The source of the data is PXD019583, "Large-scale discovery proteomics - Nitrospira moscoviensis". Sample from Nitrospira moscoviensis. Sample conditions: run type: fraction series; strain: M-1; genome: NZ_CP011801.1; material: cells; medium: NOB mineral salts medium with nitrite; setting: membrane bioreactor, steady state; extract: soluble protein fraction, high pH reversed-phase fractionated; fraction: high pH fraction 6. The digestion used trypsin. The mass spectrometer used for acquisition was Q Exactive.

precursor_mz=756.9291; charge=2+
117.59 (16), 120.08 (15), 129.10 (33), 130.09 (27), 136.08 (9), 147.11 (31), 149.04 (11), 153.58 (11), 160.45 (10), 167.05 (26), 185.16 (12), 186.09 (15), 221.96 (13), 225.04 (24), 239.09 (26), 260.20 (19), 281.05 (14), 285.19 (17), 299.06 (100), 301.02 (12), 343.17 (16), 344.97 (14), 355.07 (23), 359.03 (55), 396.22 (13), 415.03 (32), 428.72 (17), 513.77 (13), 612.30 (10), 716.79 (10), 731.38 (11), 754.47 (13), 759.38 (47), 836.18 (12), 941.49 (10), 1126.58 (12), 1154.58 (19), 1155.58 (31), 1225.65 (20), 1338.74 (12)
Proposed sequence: RGEPATFPLGQVIK (secure)
Formula: C69H113N19O19; Calculated monoisotopic mass: 1511.8460 Da; Protein: Peptidyl-prolyl cis-trans isomerase (fkpA, A0A0K2GB55); Location: 160-173; Species: Nitrospira moscoviensis; Measured neutral mass: 1511.844 Da
Fragment assignments:
y1 147.11
y2 260.20
y7 754.47
b3 343.17
b6 612.30
b7 759.38
b8^2 428.72
b10^2 513.77
b11 1154.58
y1-H2O 129.10
y1-NH3 130.09
y13-H2O 1338.74
a7 731.38
int(PLGQ) 396.22
imm(F) 120.08